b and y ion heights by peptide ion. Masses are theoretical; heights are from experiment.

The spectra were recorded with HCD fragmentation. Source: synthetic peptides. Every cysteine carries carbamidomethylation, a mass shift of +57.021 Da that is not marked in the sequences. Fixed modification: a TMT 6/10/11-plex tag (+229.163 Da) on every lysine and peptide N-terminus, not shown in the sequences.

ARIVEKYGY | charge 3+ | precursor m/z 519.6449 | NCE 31
182.081;0.73 = y1
229.158;0.41 = b2++
239.103;0.51 = y2
301.207;0.11 = b1
399.755;0.51 = b5++
402.166;0.32 = y3
578.384;0.24 = b6++
659.916;0.19 = b7++
688.427;0.30 = b8++
759.424;0.97 = y4
798.503;0.30 = b5
888.466;1.00 = y5
987.535;0.38 = y6
1100.619;0.22 = y7

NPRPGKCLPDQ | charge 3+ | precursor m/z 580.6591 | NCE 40
147.076;0.28 = y1
262.103;0.26 = y2
299.187;0.26 = b3++
344.213;1.00 = b1
359.156;0.50 = y3
441.266;0.04 = b2
472.240;0.06 = y4
554.853;0.04 = b6++
572.305;0.06 = y8++
597.367;0.07 = b3
634.869;0.11 = b7++
691.411;0.06 = b8++
698.882;0.22 = y10++
751.441;0.04 = b5
797.450;0.06 = b10++
1143.603;0.07 = y8

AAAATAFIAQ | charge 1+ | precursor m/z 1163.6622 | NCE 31
301.207;0.14 = b1
372.244;0.21 = b2
443.282;0.36 = b3
514.319;0.43 = b4
615.366;0.54 = b5
686.403;0.79 = b6
833.472;1.00 = b7
946.556;0.50 = b8
1017.593;0.29 = b9

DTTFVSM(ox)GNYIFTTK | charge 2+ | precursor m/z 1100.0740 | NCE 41
345.197;0.84 = b1
376.276;0.74 = y1
446.245;0.48 = b2
477.323;0.62 = y2
547.292;1.00 = b3
578.371;0.50 = y3
694.361;0.95 = b4
725.440;0.49 = y4
793.429;0.50 = b5
838.524;0.13 = y5
880.461;0.21 = b6
1001.587;0.03 = y6
1115.630;0.02 = y7
1172.651;0.03 = y8

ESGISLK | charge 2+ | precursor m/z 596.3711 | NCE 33
359.213;1.00 = b1
376.276;0.94 = y1
446.245;0.37 = b2
489.360;0.35 = y2
503.266;0.31 = b3
576.392;0.96 = y3
616.350;0.67 = b4
689.476;0.17 = y4
703.382;0.42 = b5
746.497;0.39 = y5
816.466;0.32 = b6
833.529;0.80 = y6

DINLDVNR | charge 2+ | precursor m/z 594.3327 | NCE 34
175.119;0.42 = y1
289.162;0.05 = y2
345.197;0.32 = b1
388.230;1.00 = y3
458.281;0.10 = b2
503.257;0.03 = y4
572.324;0.19 = b3
616.341;0.02 = y5
685.408;0.06 = b4
730.384;0.04 = y6
800.435;0.44 = b5
843.468;0.11 = y7
899.504;0.05 = b6
1013.547;0.04 = b7